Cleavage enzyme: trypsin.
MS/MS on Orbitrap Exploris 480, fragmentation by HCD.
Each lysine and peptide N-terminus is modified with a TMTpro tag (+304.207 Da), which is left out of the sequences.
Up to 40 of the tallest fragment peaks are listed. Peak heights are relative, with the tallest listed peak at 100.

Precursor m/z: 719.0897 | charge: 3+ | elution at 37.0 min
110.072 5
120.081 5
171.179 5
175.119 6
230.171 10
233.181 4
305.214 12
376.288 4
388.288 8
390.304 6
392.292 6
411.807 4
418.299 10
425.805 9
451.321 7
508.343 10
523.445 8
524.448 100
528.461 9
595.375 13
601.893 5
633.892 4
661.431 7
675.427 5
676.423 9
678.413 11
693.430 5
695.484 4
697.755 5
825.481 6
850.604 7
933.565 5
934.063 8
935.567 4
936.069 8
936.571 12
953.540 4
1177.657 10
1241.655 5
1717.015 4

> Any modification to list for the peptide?
Yes, it carries oxidation on M5 and oxidation on M8.

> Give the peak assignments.
451.321 (y1 +K); 508.343 (y2 +G); 595.375 (y3 +S); 418.299 (b1 +L); 850.604 (b2 +K); 425.805 (b2²⁺); 633.892 (b6²⁺); 678.413 (y4-CH4SO); 825.481 (y5-CH4SO); 1241.655 (y9-CH4SO); 390.304 (a1); 697.755 (p-CH4SO³⁺); 120.081 (imm F); 305.214 (whole tag)

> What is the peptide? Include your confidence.
  LKPTM[Oxidation]AFM[Oxidation]SGK (confidence 0.99)